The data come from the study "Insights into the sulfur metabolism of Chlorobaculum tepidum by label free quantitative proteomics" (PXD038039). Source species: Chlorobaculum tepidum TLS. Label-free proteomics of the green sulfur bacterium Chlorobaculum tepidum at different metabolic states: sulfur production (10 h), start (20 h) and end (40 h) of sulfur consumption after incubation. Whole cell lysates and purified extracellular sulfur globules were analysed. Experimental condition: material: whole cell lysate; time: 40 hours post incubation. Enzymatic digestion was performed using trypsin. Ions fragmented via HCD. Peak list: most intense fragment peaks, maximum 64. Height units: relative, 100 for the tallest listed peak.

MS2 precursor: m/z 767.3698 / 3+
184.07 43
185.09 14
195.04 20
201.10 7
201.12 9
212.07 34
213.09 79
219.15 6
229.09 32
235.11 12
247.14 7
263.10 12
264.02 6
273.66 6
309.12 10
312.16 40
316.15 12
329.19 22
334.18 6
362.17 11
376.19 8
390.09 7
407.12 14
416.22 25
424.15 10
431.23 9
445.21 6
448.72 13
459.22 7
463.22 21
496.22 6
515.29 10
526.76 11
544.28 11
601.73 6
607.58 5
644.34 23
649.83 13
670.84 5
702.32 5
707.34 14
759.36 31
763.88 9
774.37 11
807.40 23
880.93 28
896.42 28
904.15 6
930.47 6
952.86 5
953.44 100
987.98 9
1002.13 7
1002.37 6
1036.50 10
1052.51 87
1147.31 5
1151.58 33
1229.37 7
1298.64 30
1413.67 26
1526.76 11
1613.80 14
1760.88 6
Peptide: NNPDVFSLDFVVGHDEVSPGR (99%)
Elemental formula: C101H150N28O34 | Monoisotopic mass: 2299.0869 Da | Backbone bonds with an ion: 17 of 20 | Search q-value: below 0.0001 | Protein's organism: Chlorobaculum tepidum | Residues the ladder does not order: P19-R21
Fragment annotation: int. SP at 185.09 | a2 at 201.10 | int. SL at 201.12 | b2-17 at 212.07 | int. PD at 213.09 | int. VF-28 at 219.15 | b2 at 229.09 | int. FS at 235.11 | int. VF at 247.14 | int. DF at 263.10 | b3-17 at 309.12 | int. PDV at 312.16 | int. SLD at 316.15 | y3 at 329.19 | int. VFS at 334.18 | int. DVF at 362.17 | int. LDF at 376.19 | y4 at 416.22 | b4-17 at 424.15 | y8^2+ at 448.72 | int. PDVF at 459.22 | int. FSLD at 463.22 | y5 at 515.29 | y10^2+ at 526.76 | y6 at 644.34 | y12^2+ at 649.83 | y13^2+ at 707.34 | y7 at 759.36 | y14^2+ at 763.88 | y15^2+ at 807.40 | y16^2+ at 880.93 | y8 at 896.42 | y17^2+ at 930.47 | y9 at 953.44 | y18^2+ at 987.98 | y19^2+ at 1036.50 | y10 at 1052.51 | y11 at 1151.58 | y12 at 1298.64 | y13 at 1413.67 | y14 at 1526.76 | y15 at 1613.80